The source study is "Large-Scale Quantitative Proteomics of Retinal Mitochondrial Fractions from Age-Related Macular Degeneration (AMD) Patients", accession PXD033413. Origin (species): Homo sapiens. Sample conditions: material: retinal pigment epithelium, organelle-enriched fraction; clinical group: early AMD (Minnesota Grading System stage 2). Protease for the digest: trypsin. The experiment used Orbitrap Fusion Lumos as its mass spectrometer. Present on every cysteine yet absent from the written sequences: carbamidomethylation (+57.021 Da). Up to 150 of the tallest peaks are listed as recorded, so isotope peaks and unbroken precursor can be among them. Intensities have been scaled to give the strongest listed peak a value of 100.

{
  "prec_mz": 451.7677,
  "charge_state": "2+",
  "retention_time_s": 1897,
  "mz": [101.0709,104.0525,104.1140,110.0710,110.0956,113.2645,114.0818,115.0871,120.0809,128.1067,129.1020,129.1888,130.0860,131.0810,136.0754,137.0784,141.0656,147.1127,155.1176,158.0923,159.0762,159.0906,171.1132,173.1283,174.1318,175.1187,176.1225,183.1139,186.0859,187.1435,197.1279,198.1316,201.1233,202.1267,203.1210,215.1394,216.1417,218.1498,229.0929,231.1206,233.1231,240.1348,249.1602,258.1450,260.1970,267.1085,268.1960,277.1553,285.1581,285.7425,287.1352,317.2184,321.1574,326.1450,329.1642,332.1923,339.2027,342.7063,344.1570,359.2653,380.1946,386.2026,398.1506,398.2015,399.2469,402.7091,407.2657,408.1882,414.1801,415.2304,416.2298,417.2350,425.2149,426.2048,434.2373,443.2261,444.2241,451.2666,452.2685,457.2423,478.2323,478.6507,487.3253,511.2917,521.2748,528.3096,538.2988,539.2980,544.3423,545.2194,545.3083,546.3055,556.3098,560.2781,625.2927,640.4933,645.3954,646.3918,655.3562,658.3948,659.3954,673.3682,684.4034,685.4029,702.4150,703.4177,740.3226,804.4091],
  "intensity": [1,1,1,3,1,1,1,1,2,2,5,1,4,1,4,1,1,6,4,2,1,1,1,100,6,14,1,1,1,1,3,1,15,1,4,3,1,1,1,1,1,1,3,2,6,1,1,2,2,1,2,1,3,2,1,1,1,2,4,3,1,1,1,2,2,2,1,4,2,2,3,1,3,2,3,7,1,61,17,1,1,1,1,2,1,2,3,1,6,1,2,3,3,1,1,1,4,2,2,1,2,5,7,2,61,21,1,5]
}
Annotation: y1 +K 147.1127, y2 +I 260.1970, y3 +V 359.2653, y4 +Q 487.3253, y5 +G 544.3423, y6 +T 645.3954, y7 +G 702.4150, b2 +SL 201.1233, b3 +G 258.1450, y1-H2O 129.1020, y1-NH3 130.0860, y7-H2O 684.4034, y7-H2O++ 342.7063, y8-H2O++ 399.2469, b2-H2O 183.1139, b3-H2O 240.1348, b5-H2O 398.2015, a2 173.1283, int GT-CO 131.0810, int GT-H2O 141.0656, int GQ-CO 158.0923, int GT 159.0762, int LG 171.1132, int GQ 186.0859, int GQV 285.1581, int TGQ 287.1352, int GTGQ 344.1570, int TGQV 386.2026, Q immonium 101.0709, a2 isotope 174.1318, b2 isotope 202.1267, y7-H2O isotope 685.4029, y7 isotope 703.4177
Candidate sequences: {"SLGTGQVIK": "99%"}
PTMs: none; Calculated monoisotopic mass: 901.5233 Da; Mass error: -2.7 ppm; Explained intensity: 55%; Bonds covered: 7 of 8; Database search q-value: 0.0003; From protein: Peptidyl-prolyl cis-trans isomerase FKBP2 (FKBP2, P26885); Cleavage: one end was not made by the enzyme